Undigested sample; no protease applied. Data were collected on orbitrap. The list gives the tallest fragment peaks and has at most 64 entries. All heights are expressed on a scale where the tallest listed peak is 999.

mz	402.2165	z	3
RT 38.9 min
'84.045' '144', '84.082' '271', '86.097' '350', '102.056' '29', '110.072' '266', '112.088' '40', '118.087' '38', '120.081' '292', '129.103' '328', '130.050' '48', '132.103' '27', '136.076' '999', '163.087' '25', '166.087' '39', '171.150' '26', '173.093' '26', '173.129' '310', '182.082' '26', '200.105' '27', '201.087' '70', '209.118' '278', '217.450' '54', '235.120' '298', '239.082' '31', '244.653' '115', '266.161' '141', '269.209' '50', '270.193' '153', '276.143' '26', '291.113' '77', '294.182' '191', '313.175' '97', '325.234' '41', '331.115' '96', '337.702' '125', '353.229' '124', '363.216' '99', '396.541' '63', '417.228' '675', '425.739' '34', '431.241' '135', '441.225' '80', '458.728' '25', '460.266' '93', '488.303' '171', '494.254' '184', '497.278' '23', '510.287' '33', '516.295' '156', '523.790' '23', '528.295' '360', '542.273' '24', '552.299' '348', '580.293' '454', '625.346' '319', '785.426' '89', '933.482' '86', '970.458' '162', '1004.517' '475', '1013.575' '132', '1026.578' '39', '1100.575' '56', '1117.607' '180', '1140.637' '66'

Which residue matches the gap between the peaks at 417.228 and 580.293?
They sit 163.065 apart, and that matches tyrosine (Y) (residue mass 163.063).

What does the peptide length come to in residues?
9 amino acid residues.

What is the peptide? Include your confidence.
1. RLM(+15.99)YPPHKF (very high)

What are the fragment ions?
84.082 is immonium K-17 | 86.097 is immonium L/I | 110.072 is immonium H | 112.088 is immonium R-17 | 120.081 is immonium F | 136.076 is immonium Y | 166.087 is y1 | 209.118 is b3(2+) | 235.120 is int. PH | 266.161 is int. HK | 270.193 is b2 | 294.182 is y2 | 313.175 is y5(2+) | 353.229 is b3-64 | 363.216 is int. PHK | 396.541 is p-17(3+) | 417.228 is b3 | 431.241 is y3 | 460.266 is int. PPHK | 510.287 is y4-18 | 516.295 is b4-64 | 528.295 is y4 | 552.299 is a4 | 580.293 is b4 | 625.346 is y5

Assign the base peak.
It is immonium Y at m/z 136.076: the immonium ion of tyrosine.

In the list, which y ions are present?
y1, y2, y3, y4 and y5.

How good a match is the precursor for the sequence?
+4.5 ppm, based on a calculated m/z of 402.2147.